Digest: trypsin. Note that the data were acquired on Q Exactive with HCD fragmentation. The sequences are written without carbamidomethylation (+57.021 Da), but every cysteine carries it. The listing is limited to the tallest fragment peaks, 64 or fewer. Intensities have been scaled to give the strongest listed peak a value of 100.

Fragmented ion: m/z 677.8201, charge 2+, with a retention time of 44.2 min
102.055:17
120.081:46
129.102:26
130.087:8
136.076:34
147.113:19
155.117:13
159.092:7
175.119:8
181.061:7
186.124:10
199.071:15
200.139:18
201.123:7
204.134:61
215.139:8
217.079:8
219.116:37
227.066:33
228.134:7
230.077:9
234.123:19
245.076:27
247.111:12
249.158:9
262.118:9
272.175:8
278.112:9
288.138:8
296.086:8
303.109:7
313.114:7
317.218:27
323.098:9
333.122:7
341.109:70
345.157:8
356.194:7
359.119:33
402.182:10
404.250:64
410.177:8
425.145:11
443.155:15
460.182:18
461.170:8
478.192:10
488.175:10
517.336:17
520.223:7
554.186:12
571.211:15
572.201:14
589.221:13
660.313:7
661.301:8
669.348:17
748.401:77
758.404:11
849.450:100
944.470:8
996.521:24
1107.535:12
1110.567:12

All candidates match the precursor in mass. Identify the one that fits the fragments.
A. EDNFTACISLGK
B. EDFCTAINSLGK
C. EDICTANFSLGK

A
b and y ions that find a matching peak: 11 for A, 6 for B and 6 for C.

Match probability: 0.99
Peak assignments: y1 at 147.113 | y2 at 204.134 | y3 at 317.218 | y4 at 404.250 | y5 at 517.336 | y7 at 748.401 | y8 at 849.450 | y9 at 996.521 | y10 at 1110.567 | b2 at 245.076 | b3 at 359.119 | y1-H2O at 129.102 | y1-NH3 at 130.087 | y2-H2O at 186.124 | b2-H2O at 227.066 | b3-H2O at 341.109 | b4-H2O at 488.175 | b5-H2O at 589.221 | a1 at 102.055 | a2 at 217.079 | int(IS) at 201.123 | int(DN) at 230.077 | int(NF-CO) at 234.123 | int(NF) at 262.118 | int(TAC) at 333.122 | int(ACI) at 345.157 | int(DNFT) at 478.192 | immonium F at 120.081